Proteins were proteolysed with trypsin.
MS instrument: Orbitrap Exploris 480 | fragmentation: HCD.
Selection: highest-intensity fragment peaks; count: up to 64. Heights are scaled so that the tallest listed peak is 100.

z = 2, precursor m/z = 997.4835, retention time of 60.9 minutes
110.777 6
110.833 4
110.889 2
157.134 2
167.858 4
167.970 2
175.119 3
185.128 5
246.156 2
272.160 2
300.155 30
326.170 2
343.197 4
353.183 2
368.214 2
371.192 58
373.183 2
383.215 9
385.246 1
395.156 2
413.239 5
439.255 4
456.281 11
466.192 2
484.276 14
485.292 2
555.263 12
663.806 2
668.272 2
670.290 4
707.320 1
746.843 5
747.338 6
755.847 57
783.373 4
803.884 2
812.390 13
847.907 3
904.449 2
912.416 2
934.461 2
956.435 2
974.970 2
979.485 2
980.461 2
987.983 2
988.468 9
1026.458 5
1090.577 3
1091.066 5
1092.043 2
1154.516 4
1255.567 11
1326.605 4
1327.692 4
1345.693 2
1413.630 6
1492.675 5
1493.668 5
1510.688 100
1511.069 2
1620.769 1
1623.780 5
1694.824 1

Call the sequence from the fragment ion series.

The precursor ion at m/z 997.4835 carries charge 2+, so its neutral mass is 1992.952 Da.

y ladder, starting at 19.018 for water plus a proton, read from the C-terminus:
y1 175.119: +156.101 = R
y2 246.156: +71.037 = A
y3 383.215: +137.059 = H
y5 555.263: +172.048 = a gap, perhaps D + G
y6 670.290: +115.027 = possibly D
y7 783.373: +113.083 = L/I
y8 912.416: +129.043 = E
y9 1026.458: +114.042 = N
y10 1154.516: +128.058 = Q
y11 1255.567: +101.051 = T
y12 1326.605: +71.038 = A
y13 1413.630: +87.025 = S
y14 1510.688: +97.058 = P
y15 1623.780: +113.092 = L/I
Last y ion to MH+: 370.18 = residues left unassigned

The b-ion series, read from the N-terminus, with a start of 1.007 (one proton):
b 300.155: +299.148 = a gap, perhaps L/I + W
b 371.192: +71.037 = A
b 484.276: +113.084 = L/I

Reading, N- to C-terminus: {299.148}ALPSATQNEL{115.027}{172.048}HAR (unresolved stretches are given as masses). Any L could be I.

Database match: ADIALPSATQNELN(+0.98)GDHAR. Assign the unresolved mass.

- ADI: calculated 299.148, observed 299.148
- N(+0.98): calculated 115.027, observed 115.027
- GD: calculated 172.048, observed 172.048
Calculated mass 1992.950 Da; observed 1992.952 Da.

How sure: very strong
Fragment assignments: 157.134 internal-IA-CO, 175.119 y1, 185.128 internal-IA, 246.156 y2, 272.160 a3, 300.155 b3, 343.197 a4, 353.183 b4-H2O, 371.192 b4, 383.215 y3, 413.239 internal-DIAL, 456.281 a5, 484.276 b5, 555.263 y5, 663.806 y12(2+), 670.290 y6, 707.320 y13(2+), 746.843 y14-H2O(2+), 747.338 y14-NH3(2+), 755.847 y14(2+), 783.373 y7, 812.390 y15(2+), 847.907 y16(2+), 904.449 y17(2+), 912.416 y8, 988.468 precursor-H2O(2+), 1026.458 y9, 1154.516 y10, 1255.567 y11, 1326.605 y12, 1413.630 y13, 1492.675 y14-H2O, 1493.668 y14-NH3, 1510.688 y14, 1623.780 y15